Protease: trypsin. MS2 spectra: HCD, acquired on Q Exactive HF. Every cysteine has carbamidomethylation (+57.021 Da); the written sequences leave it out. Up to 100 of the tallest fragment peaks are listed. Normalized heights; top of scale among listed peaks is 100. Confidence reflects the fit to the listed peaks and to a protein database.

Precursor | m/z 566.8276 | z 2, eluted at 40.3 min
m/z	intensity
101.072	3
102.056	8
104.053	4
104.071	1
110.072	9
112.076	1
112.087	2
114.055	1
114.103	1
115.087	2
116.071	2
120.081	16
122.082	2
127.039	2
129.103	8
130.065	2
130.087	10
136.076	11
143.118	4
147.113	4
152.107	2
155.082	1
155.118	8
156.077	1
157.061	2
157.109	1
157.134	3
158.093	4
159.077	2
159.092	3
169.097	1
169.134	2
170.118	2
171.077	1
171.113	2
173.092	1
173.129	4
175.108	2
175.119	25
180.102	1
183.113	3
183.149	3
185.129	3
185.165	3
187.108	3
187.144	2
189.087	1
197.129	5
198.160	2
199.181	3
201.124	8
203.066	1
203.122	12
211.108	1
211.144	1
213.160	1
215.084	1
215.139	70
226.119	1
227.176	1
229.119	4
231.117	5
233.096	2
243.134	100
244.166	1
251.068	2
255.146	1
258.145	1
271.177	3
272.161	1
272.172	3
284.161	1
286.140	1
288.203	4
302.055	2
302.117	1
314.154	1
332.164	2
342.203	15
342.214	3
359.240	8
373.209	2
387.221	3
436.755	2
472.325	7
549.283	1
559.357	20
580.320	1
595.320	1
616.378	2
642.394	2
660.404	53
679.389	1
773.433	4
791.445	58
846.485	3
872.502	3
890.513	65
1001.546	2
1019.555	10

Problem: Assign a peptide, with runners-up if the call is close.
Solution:
  LEVMTSIALR (0.99)

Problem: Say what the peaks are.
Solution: 175.119: y1; 288.203: y2; 359.240: y3; 472.325: y4; 559.357: y5; 660.404: y6; 791.445: y7; 890.513: y8; 1019.555: y9; 243.134: b2; 342.203: b3; 157.109: y1-H2O; 158.093: y1-NH3; 271.177: y2-NH3; 342.214: y3-NH3; 642.394: y6-H2O; 773.433: y7-H2O; 387.221: y7-H2O^2; 872.502: y8-H2O; 436.755: y8-H2O^2; 1001.546: y9-H2O; 215.139: a2; 157.134: internal-IA-CO; 171.077: internal-TS-H2O; 173.129: internal-SI-CO; 183.113: internal-SI-H2O; 185.129: internal-IA; 189.087: internal-TS; 201.124: internal-SI; 203.122: internal-VM-CO; 211.108: internal-EV-H2O; 215.084: internal-MT-H2O; 229.119: internal-EV; 231.117: internal-VM; 233.096: internal-MT; 272.161: internal-SIA; 314.154: internal-VMT-H2O; 332.164: internal-VMT; 373.209: internal-TSIA; 102.056: Imm-E; 104.053: Imm-M; 112.087: Imm-R-NH3

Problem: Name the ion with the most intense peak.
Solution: The ion observed at m/z 243.134 is b2. It represents the first 2 residues (LE), charge 1+.

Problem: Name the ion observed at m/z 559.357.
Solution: m/z 559.357 is identified as y5, representing the last 5 residues (SIALR), charge 1+.